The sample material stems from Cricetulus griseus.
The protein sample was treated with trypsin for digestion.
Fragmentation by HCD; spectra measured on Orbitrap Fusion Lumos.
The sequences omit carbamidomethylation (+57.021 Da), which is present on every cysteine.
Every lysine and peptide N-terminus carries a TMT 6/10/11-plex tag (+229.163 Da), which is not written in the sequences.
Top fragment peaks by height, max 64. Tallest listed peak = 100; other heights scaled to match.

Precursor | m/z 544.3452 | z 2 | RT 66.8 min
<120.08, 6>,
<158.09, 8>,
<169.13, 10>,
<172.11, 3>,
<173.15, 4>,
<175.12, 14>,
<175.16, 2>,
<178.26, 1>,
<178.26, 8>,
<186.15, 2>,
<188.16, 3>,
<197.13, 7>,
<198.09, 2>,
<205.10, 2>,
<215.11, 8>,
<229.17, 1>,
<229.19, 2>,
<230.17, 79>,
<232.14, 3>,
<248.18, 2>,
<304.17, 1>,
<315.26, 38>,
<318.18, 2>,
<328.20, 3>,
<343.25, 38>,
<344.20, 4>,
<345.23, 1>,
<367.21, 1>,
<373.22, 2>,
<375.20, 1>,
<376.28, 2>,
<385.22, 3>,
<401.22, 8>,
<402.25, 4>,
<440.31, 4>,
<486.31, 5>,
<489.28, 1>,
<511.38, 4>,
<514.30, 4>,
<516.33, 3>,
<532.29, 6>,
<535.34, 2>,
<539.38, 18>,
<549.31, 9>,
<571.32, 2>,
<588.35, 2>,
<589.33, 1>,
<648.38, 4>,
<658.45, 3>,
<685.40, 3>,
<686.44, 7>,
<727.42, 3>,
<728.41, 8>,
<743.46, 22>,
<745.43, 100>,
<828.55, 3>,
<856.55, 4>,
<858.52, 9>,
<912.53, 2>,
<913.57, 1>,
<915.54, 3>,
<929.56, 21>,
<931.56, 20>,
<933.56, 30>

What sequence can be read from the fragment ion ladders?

The precursor is at m/z 544.3452, its charge is 2+, and its neutral mass is 1086.676 Da.

For the y series, read from the C-terminus and start from water plus a proton (19.018):
y1 175.12: +156.10 = R
y2 232.14: +57.02 = G
y3 345.23: +113.09 = L/I
y4 402.25: +57.02 = G
y5 549.31: +147.06 = F
y6 648.38: +99.07 = V
y7 745.43: +97.05 = P
From the last y ion to the intact peptide (MH+): 342.25 = L/I with the terminal +229.16

b-ion series, N-terminus onward, starting at 1.007 (a proton):
b1 343.25: +342.24 = L/I with the terminal +229.16
b2 440.31: +97.06 = P
b3 539.38: +99.07 = V
b4 686.44: +147.06 = F
b5 743.46: +57.02 = G
b6 856.55: +113.09 = L/I
b7 913.57: +57.02 = G
MH+ minus water minus the last b ion: 156.10 = R

The matching peptide is LPVFGLGR; 1086.675 Da is its calculated mass. The steps do not tell L from I, so the letters chosen there are not shown by the ladders.

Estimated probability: 0.99
Explained peaks: 120.08 imm F; 158.09 y1-NH3; 169.13 internal PV-CO; 175.12 y1; 197.13 internal PV; 205.10 internal FG; 215.11 y2-NH3; 230.17 tag ion; 232.14 y2; 304.17 internal VFG; 315.26 a1; 318.18 internal FGL; 328.20 y3-NH3; 343.25 b1; 344.20 internal PVF; 345.23 y3; 373.22 y7^2; 375.20 internal FGLG; 385.22 y4-NH3; 401.22 internal PVFG; 402.25 y4; 440.31 b2; 511.38 a3; 514.30 internal PVFGL; 532.29 y5-NH3; 535.34 parent-H2O^2; 539.38 b3; 549.31 y5; 571.32 internal PVFGLG; 648.38 y6; 658.45 a4; 686.44 b4; 728.41 y7-NH3; 743.46 b5; 745.43 y7; 828.55 a6; 856.55 b6; 913.57 b7